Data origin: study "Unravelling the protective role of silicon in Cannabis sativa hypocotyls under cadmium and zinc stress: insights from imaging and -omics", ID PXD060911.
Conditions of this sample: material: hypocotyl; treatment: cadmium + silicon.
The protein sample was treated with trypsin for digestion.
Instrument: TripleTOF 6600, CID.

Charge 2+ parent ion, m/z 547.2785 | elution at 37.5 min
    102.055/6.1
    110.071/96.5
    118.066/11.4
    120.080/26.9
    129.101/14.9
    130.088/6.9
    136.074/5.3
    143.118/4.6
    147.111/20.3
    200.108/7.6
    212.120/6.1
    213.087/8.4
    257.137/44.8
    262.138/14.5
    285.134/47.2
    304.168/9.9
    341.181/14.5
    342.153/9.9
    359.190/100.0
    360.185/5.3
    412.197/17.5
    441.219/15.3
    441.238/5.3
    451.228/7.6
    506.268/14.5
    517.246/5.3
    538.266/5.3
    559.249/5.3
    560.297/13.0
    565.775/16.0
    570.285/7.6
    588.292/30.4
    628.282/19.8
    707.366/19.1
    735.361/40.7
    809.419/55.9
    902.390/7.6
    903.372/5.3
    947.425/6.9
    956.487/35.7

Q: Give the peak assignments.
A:
  147.111 y1 +K
  262.138 y2 +D
  359.190 y3 +P
  506.268 y4 +F
  809.419 y7 +GVF
  956.487 y8 +F
  285.134 b2 +HF
  342.153 b3 +G
  441.219 b4 +V
  588.292 b5 +F
  735.361 b6 +F
  947.425 b8 +PD
  129.101 y1-H2O
  130.088 y1-NH3
  341.181 y3-H2O
  570.285 b5-H2O
  257.137 a2
  560.297 a5
  707.366 a6
  538.266 precursor-H2O++
  213.087 int PD
  110.071 immonium H
  120.080 immonium F

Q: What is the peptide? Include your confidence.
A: HFGVFFPDK - 0.99

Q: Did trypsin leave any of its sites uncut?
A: None were missed.

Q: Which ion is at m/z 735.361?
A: At m/z 735.361: b6, corresponding to the first 6 residues (HFGVFF), charge 1+.

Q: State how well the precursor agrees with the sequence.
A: m/z calculated: 547.2769. Resulting error: +2.9 ppm.